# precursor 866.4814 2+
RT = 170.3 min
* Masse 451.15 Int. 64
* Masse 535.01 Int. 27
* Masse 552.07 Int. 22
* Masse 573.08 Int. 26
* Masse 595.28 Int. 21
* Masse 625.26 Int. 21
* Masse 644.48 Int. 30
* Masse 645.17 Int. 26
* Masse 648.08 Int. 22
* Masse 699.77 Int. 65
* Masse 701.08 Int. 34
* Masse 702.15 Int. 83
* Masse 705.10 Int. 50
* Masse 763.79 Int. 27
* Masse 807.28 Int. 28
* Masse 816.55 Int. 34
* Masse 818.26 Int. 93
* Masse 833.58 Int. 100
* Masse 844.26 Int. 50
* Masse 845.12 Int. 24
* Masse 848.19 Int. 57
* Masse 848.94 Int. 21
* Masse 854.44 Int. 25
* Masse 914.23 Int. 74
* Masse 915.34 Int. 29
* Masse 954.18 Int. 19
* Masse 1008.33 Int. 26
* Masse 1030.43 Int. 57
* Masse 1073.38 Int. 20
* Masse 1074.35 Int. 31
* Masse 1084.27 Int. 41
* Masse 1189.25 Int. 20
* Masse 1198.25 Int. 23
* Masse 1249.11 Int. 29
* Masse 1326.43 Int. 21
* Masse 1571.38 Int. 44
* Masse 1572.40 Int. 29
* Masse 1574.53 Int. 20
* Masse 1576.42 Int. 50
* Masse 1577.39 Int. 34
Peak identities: 535.01 (b2) | 573.08 (y4) | 648.08 (b3) | 702.15 (y5) | 705.10 (b4) | 818.26 (b5) | 914.23 (y7) | 1030.43 (b7) | 1084.27 (y9) | 1326.43 (y11)
Candidate: [TMTpro]-TELGIPDEIVWR
How sure: secure, 99%
Modifications: a TMTpro tag on the N-terminus
Elemental formula: C73[13C]7H127N17[15N]2O23
Theoretical neutral mass: 1730.9528 Da
Mass error: -2.6 ppm
Share of listed intensity explained: 33%
Backbone bonds with an ion: 7 of 11
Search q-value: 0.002
Cleavage: one end was not made by the enzyme
Order not shown by the fragments: P6-D7, I9-R12

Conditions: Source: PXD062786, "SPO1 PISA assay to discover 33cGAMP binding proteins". Taxon: Bacillus phage SPO1. Infected lysate plus ligand (200 µM) heated 48–58 °C; soluble fraction reduced, alkylated, precipitated, trypsin/LysC digested, TMTpro 16-plex labelled, pooled, high-pH fractionated (6); Orbitrap Eclipse with FAIMS, 180-min nanoLC, SPS-MS3 quantification. Sample conditions: material: phage-infected cell lysate; extract: soluble protein after heat treatment (PISA); multiplexed conditions: buffer control, 3′3′-cGAMP 200 µM, 3′3′-cGG 200 µM; heat gradient 48–58 °C. Proteolytic enzyme: trypsin. MS/MS on Orbitrap Eclipse, fragmentation by CID. MS2 resolution: low (0.5 m/z tolerance).